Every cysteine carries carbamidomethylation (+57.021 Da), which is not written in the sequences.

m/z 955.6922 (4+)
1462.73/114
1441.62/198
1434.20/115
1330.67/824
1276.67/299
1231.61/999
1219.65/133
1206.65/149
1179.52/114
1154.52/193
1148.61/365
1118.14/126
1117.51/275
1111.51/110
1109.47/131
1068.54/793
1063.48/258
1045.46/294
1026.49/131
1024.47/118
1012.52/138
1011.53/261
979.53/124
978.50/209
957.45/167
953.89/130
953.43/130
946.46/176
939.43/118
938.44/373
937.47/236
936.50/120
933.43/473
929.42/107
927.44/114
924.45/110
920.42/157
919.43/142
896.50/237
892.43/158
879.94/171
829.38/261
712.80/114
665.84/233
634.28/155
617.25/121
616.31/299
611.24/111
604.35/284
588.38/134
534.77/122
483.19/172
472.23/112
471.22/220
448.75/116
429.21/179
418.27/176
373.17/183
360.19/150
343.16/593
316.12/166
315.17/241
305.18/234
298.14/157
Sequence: DNIQYGFDPHDDSDDLTISNNIVYGN[+0.9840]GNHGIIASK
Reliability: strong
Other candidates: none
Molecular formula: C164H243N45O61 | Monoisotopic mass: 3818.7296 Da | Cleavages seen: 13 of 34 | Species: Ectocarpus siliculosus | Stretches of unproven order: D1-I3, G6-T17, S19-I22, G27-H29, G30-I31, A33-K35
Fragment assignments: y12 1231.61; y13 1330.67; y11 1068.54; b3 343.16; y12++ 616.31; y10 1011.53; a3 315.17; y9 896.50; y3 305.18; y13++ 665.84; b4 471.22; y19-NH3++ 978.50; ISNN internal 429.21; y4 418.27; YGFD internal 483.19; y17++ 879.94; SNN internal 316.12; b5 634.28; y6 588.38; y11++ 534.77; b5-NH3 617.25; y18++ 936.50; y9++ 448.75

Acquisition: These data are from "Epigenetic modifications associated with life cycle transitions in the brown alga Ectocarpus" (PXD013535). Sample species: Ectocarpus siliculosus. Sample details: strain: Ec32; material: histones from isolated nuclei; extract: acid-extracted histones, SDS-PAGE gel band, protease digest. Protease: trypsin. The instrument was Q Exactive HF-X, and the fragmentation method was HCD.